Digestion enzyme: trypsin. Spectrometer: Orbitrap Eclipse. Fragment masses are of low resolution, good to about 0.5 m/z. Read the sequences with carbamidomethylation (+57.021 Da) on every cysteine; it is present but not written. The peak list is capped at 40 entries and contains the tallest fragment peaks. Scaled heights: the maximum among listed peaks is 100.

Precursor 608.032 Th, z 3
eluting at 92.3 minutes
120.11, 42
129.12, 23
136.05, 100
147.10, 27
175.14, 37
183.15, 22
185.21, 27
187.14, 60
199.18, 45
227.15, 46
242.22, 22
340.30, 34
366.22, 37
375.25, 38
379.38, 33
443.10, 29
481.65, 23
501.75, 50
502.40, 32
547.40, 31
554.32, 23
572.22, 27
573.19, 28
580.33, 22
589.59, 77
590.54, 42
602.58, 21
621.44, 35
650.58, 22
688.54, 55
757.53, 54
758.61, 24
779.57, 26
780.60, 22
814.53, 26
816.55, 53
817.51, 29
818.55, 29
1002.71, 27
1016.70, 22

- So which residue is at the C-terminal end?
  Arginine, written R.

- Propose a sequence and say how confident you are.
  1) LLLIQPQSLQVVDSIR	very strong

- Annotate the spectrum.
  589.59,y5
688.54,y6
816.55,y7
227.15,b2
199.18,a2
375.25,y3
175.14,y1
621.44,y11++
340.30,b3
817.51,y7 isotope
573.19,y10++
1016.70,y9
650.58,a6

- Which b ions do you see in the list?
  b2 and b3.